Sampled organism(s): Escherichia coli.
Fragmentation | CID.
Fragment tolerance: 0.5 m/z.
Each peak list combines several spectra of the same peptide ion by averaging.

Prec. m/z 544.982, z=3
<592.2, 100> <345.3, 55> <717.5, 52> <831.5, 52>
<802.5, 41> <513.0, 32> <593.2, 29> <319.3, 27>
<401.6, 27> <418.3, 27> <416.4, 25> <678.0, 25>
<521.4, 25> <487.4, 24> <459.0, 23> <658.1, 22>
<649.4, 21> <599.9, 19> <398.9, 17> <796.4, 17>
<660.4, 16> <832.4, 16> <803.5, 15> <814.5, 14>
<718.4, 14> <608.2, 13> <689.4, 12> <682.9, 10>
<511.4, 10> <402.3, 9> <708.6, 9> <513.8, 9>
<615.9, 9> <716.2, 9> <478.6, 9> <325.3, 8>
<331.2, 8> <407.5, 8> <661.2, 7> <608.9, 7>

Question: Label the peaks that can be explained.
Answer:
  319.3 y3
  418.3 y4
  660.4 y6
  717.5 y7
  831.5 y8
  416.4 y8++
  521.4 y10++
  689.4 b6
  345.3 b6++
  802.5 b7
  459.0 b8++
  487.4 b9++
  658.1 b12++
  708.6 b13++
  814.5 y8-NH3
  407.5 y8-H2O++
  718.4 y7 isotope
  803.5 b7 isotope
  832.4 y8 isotope

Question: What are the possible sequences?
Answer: {"LHLDIPLNGELVTAK": "firm"}

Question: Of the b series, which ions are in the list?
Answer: b6, b7, b8, b9, b12 and b13.